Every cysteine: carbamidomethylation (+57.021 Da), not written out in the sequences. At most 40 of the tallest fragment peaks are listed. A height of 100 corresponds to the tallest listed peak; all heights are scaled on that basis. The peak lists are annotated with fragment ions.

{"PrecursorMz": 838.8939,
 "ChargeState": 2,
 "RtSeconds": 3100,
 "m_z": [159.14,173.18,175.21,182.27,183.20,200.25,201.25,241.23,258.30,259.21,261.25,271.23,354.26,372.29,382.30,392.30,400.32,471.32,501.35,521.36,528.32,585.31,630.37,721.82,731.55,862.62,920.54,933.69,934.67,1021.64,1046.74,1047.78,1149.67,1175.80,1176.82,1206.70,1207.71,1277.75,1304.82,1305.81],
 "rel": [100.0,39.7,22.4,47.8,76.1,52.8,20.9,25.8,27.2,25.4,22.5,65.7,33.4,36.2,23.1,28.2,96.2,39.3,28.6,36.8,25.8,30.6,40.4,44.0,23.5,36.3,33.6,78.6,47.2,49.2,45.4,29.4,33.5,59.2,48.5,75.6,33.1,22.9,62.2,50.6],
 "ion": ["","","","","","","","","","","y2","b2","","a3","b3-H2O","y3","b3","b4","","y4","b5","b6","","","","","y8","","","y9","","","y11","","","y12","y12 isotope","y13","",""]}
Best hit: [Formyl]-LEEAGGATSAQIEMNK 85%
PTMs: formylation on the N-terminus
Calculated monoisotopic mass: 1675.7723 Da
Mass error: +0.6 ppm
Bonds covered: 10 of 15
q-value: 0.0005
Measured neutral mass: 1675.773 Da

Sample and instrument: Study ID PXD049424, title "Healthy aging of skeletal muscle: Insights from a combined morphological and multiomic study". In terms of species, the sample is from Homo sapiens. Experimental condition: material: skeletal muscle biopsy; clinical group: healthy (no neuromuscular disorder); extract: whole tissue protein lysate, tryptic digest. Protease for the digest: trypsin. Acquired on Orbitrap Fusion Lumos with HCD. Fragment m/z values are accurate only to about 0.5.